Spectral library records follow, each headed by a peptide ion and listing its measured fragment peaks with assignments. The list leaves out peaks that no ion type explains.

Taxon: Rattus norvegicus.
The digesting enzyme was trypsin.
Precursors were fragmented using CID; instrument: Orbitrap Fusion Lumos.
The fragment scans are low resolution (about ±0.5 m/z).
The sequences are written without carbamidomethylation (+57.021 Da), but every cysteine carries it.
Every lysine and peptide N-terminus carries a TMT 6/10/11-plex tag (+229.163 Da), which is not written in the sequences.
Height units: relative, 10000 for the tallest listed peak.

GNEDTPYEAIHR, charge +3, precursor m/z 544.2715
312.19 <894> y(2)
413.24 <951> b(6)-18^2+
425.24 <1055> y(3)
443.33 <10000> y(7)^2+
493.94 <4741> y(8)^2+
496.26 <1901> y(4)
497.29 <440> y(4) M+1
530.30 <1006> b(3)
538.40 <4148> precursor-18^3+
625.30 <2183> y(5)
626.38 <454> y(5) M+1
645.30 <3892> b(4)
646.30 <638> b(4) M+1
746.35 <6650> b(5)
747.34 <1448> b(5) M+1
788.36 <1237> y(6)
789.47 <371> y(6) M+1
825.40 <2993> b(6)-18
885.46 <2284> y(7)
886.39 <1091> y(7) M+1
Probability correct: 99%

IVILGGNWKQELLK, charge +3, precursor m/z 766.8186
343.20 <2535> b(1)
376.26 <2339> y(1)
442.31 <2751> b(2)
489.31 <1879> y(2)
555.36 <3193> b(3)
602.37 <1793> y(3)
668.50 <3343> b(4)
702.17 <1410> y(7)^2+
720.69 <3005> b(9)^2+
731.44 <1145> y(4)
784.69 <1397> b(10)^2+
787.37 <1763> y(9)^2+
815.81 <6256> y(10)^2+
848.90 <1576> b(11)^2+
863.64 <1034> y(11)-18^2+
872.63 <5339> y(11)^2+
896.65 <1123> b(7)
929.17 <6083> y(12)^2+
953.12 <1187> b(13)-18^2+
962.29 <2675> b(13)^2+
978.90 <10000> y(13)^2+
Probability correct: 99%

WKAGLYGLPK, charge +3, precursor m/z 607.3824
376.30 <1303> y(1)
473.28 <9710> y(2)
474.28 <1247> y(2) M+1
479.69 <832> y(7)-18^2+
507.91 <5075> b(5)^2+
580.31 <991> b(6)-18^2+
586.20 <3482> y(3)
589.33 <7089> b(6)^2+
601.50 <2571> precursor-18^3+
617.77 <7161> b(7)^2+
643.39 <2916> y(4)
674.32 <10000> b(8)^2+
703.05 <1369> y(9)^2+
806.51 <2549> y(5)
1347.74 <854> b(8)
Probability correct: 99%

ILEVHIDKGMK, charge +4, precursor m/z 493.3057
343.22 <271> b(1)
376.25 <717> y(1)
411.42 <3972> b(5)^2+
429.69 <3655> y(7)^3+
456.40 <580> b(2)
461.41 <2157> y(4)^2+
462.66 <10000> y(8)^3+
469.62 <1143> b(8)^3+
518.76 <5088> y(5)^2+
564.35 <753> y(3)
575.51 <9653> y(6)^2+
585.34 <5342> b(3)
586.31 <1038> b(3) M+1
644.02 <905> y(7)^2+
684.40 <2634> b(4)
685.41 <696> b(4) M+1
Probability correct: 99%